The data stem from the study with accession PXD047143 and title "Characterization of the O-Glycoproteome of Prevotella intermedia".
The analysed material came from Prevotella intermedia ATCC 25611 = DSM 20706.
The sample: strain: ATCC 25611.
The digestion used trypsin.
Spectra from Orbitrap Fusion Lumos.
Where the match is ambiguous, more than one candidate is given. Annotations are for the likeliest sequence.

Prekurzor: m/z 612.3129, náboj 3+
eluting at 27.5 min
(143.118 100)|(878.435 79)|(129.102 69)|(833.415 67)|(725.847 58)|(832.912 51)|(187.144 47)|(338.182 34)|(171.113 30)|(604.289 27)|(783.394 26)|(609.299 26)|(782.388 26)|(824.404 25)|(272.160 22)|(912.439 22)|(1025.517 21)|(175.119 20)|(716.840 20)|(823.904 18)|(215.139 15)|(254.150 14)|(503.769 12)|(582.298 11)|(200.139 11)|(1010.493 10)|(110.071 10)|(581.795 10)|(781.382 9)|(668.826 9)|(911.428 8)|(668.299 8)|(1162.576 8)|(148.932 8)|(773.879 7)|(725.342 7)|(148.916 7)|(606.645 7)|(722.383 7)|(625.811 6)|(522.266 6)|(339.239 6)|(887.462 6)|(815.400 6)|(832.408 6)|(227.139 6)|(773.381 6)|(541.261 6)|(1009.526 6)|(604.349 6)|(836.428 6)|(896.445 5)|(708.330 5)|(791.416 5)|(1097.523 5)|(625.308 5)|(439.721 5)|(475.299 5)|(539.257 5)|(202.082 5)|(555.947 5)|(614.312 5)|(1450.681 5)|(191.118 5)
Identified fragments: no assignments
Proposed peptide: no confident match
Measured neutral mass: 1833.917 Da